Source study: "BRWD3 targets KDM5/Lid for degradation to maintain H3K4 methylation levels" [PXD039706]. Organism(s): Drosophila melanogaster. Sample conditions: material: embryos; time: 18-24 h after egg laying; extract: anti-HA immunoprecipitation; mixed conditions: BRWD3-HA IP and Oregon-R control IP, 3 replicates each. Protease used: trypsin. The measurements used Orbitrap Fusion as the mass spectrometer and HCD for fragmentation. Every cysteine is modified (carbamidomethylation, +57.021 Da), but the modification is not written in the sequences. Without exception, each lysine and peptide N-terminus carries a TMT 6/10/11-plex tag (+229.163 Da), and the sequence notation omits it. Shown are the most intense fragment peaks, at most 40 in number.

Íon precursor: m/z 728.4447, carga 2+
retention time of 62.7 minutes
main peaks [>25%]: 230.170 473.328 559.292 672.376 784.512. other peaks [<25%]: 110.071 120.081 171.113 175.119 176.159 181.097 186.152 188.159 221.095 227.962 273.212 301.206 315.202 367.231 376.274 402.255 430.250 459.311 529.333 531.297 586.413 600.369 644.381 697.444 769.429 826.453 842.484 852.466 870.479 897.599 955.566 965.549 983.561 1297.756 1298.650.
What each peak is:
376.274	y1 +K
473.328	y2 +P
586.413	y3 +L
784.512	y5 +PT
897.599	y6 +L
301.206	b1 +A
430.250	b2 +E
559.292	b3 +E
672.376	b4 +L
769.429	b5 +P
870.479	b6 +T
983.561	b7 +L
852.466	b6-H2O
965.549	b7-H2O
273.212	a1
402.255	a2
531.297	a3
644.381	a4
842.484	a6
955.566	a7
230.170	whole tag
Call: AEELPTLPK
Est. probability: 99%
Calculated mass: 1454.8750 Da
Share of listed intensity explained: 82%
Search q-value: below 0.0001
Protein's organism: Drosophila melanogaster
Order taken from the database: none